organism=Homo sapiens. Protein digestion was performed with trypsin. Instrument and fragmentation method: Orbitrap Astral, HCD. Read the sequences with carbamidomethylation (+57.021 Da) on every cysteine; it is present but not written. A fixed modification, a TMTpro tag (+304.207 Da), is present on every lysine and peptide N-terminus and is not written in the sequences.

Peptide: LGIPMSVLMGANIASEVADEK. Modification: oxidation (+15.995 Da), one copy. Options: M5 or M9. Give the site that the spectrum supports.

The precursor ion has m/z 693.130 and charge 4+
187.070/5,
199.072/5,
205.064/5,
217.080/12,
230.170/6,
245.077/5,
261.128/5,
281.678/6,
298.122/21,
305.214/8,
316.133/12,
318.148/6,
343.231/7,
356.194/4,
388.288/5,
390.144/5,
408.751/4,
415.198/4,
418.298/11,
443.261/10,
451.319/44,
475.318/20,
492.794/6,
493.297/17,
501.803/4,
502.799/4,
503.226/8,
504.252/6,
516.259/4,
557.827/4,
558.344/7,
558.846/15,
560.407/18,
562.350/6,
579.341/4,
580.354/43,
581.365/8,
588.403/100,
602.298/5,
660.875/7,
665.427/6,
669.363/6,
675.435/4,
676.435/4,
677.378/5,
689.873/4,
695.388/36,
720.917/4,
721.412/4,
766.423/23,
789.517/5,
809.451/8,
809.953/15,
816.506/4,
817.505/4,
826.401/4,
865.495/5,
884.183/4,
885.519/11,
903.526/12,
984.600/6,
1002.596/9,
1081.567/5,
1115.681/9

The modification is on M9: LGIPMSVLM[Oxidation]GANIASEVADEK. Placement on M9 fits b(6) at 903.526, b(7) at 1002.596 and b(8) at 1115.681; placement on M5 does not.

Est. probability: 99%
Peak annotations: 187.070 -> int AD, 199.072 -> int SE-H2O, 205.064 -> int M[Oxidation]G, 217.080 -> int SE, 245.077 -> int DE, 261.128 -> int LM[Oxidation], 281.678 -> y(2)-H2O 2+, 298.122 -> int PMS-H2O, 305.214 -> cleaved tag, 316.133 -> int PMS, 318.148 -> int MSV, 356.194 -> int GANI, 390.144 -> int M[Oxidation]GAN, 415.198 -> int PMSV, 418.298 -> b(1), 451.319 -> y(1), 475.318 -> b(2), 560.407 -> a(3), 562.350 -> y(2)-H2O, 588.403 -> b(3), 677.378 -> y(3)-H2O, 695.388 -> y(3), 766.423 -> y(4), 865.495 -> y(5), 885.519 -> b(6)-H2O, 903.526 -> b(6), 1002.596 -> b(7), 1081.567 -> y(7), 1115.681 -> b(8)